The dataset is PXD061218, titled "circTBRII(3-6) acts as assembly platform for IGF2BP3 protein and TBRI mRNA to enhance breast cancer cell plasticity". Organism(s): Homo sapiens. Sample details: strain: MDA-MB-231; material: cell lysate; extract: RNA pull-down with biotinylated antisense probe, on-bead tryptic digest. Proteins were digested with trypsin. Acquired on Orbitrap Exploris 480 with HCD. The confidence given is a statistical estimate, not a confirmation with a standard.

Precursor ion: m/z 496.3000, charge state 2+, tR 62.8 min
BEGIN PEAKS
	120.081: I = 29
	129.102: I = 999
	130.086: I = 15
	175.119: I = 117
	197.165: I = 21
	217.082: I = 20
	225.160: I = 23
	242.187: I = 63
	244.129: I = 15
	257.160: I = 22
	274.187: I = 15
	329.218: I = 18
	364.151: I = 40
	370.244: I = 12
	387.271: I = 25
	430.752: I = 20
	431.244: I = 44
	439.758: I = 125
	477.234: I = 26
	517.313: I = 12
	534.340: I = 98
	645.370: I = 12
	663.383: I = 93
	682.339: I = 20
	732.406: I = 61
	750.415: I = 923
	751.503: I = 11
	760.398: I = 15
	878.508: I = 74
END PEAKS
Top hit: LKSEFLVR
Estimated probability: 99%
Modifications: none; Chemical formula: C46H78N12O12; Calculated monoisotopic mass: 990.5862 Da; Precursor mass error: -0.8 ppm; Explained intensity: 63%; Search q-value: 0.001; Cleavage: one end was not made by the enzyme
Annotated peaks: 175.119 [y(1)], 274.187 [y(2)], 387.271 [y(3)], 534.340 [y(4)], 663.383 [y(5)], 750.415 [y(6)], 878.508 [y(7)], 439.758 [y(7)^2], 242.187 [b(2)], 329.218 [b(3)], 257.160 [y(2)-NH3], 370.244 [y(3)-NH3], 517.313 [y(4)-NH3], 645.370 [y(5)-H2O], 732.406 [y(6)-H2O], 430.752 [y(7)-H2O^2], 431.244 [y(7)-NH3^2], 225.160 [b(2)-NH3], 217.082 [internal SE], 364.151 [internal SEF], 477.234 [internal SEFL], 120.081 [imm F]